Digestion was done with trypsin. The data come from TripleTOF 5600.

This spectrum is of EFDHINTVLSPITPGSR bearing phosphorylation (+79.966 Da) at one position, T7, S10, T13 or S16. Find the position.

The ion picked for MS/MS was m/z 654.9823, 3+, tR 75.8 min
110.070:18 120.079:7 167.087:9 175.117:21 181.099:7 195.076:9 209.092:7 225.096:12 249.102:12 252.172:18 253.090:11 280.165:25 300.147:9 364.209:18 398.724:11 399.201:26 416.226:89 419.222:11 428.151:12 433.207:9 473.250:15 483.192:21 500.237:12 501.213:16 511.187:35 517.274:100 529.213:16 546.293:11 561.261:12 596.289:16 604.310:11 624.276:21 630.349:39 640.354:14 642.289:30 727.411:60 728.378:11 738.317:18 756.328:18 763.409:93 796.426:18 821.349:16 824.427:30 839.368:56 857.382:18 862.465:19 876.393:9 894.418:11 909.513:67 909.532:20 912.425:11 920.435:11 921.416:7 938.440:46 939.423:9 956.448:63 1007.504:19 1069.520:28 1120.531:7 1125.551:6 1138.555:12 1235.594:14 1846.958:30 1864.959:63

For b8 at 956.448, y9 at 1007.504 and b9 at 1069.520, S10 gives a match and placement on T7 gives none. The observation of y5 at 517.274, y6 at 630.349 and y7 at 727.411 is consistent with S10 and inconsistent with T13. Evidence: y4 at 416.226, y5 at 517.274 and y7 at 727.411. Fits S10. Does not fit S16. The modification is placed on S10, which gives EFDHINTVLS[+79.9663]PITPGSR.

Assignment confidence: almost certain, 99%
Annotated peaks: Imm-H = 110.070 | Imm-F = 120.079 | y1 = 175.117 | y7^2 = 364.209 | y8-H3PO4^2 = 398.724 | y4-NH3 = 399.201 | y4 = 416.226 | b4-H2O = 511.187 | y5 = 517.274 | y11^2 = 604.310 | b5-H2O = 624.276 | y6 = 630.349 | b5 = 642.289 | y7 = 727.411 | b6-H2O = 738.317 | b6 = 756.328 | y8-H3PO4 = 796.426 | b7-H2O = 839.368 | b7 = 857.382 | y8-H2O = 876.393 | y8 = 894.418 | y9-H3PO4 = 909.513 | b8-H2O = 938.440 | b8-NH3 = 939.423 | b8 = 956.448 | y9 = 1007.504 | b9 = 1069.520 | b10-H3PO4 = 1138.555 | b11-H3PO4 = 1235.594